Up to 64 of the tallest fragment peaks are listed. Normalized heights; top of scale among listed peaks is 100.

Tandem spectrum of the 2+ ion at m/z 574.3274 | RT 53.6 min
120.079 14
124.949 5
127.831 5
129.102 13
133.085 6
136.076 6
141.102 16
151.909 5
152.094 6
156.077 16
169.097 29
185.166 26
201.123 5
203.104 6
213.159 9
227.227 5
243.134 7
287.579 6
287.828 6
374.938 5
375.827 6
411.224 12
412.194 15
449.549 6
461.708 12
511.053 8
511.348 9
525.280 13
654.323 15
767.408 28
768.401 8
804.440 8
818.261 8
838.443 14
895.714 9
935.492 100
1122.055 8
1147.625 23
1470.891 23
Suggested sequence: IVPALEIANAH (0.99)
Calculated mass: 1146.6397 Da; Precursor mass error: +0.5 ppm; Intensity explained: 58%; From protein: 60 kDa heat shock protein, mitochondrial (HSPD1, P10809); Location: 257-267; Measured neutral mass: 1146.640 Da; Order not fixed by the main ion series: I1-V2, A8-A10
Identified fragments: int(PA-CO) (141.10), y1 (156.08), int(PA) (169.10), a2 (185.17), b2 (213.16), int(LE) (243.13), int(PALE) (411.22), y4 (412.19), y5 (525.28), y6 (654.32), y7 (767.41), y8 (838.44), y9 (935.49)

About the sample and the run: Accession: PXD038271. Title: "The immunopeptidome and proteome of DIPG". Organism(s): Homo sapiens. The sample: strain: SU-DIPG38; material: cultured cells; health: diffuse intrinsic pontine glioma; medium: tumor stem medium; extract: HLA-A2 peptide pull-down (BB7.2); method: Q Exactive Plus, nanoLC-MS/MS DDA. Protease: none.